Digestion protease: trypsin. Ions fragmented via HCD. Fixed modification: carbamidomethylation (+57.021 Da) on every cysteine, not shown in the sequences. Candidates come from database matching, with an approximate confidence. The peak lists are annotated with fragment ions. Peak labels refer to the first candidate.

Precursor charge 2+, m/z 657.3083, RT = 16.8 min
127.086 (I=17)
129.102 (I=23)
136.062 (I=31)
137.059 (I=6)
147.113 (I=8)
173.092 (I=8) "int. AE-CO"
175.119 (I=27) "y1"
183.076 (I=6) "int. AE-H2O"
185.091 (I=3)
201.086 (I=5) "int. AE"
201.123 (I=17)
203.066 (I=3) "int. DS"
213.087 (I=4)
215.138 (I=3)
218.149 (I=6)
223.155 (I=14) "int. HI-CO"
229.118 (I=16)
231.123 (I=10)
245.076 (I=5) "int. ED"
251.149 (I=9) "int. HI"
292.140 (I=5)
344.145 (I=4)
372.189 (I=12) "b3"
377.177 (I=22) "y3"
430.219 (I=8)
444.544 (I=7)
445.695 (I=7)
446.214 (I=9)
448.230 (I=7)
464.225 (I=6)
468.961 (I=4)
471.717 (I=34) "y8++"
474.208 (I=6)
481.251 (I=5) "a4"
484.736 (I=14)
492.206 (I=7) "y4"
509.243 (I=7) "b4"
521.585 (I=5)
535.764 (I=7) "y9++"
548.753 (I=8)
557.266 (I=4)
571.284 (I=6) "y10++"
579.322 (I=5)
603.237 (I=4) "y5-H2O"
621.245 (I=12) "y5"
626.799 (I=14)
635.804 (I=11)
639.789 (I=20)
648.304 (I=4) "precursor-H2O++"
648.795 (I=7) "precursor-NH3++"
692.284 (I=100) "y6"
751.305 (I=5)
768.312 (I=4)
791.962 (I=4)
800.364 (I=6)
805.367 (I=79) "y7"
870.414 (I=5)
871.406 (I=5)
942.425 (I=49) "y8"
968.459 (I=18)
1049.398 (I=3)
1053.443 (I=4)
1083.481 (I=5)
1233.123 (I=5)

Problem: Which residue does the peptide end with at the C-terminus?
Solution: Arginine, R.

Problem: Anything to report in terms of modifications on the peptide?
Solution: Yes, the following: carbamylation on the N-terminus.

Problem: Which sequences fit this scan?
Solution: (+43.01)-EAKHIAEDSDR (prob. 99%)

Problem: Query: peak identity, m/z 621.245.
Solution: The annotation at m/z 621.245 is y5, which stands for the last 5 residues (EDSDR), charge 1+.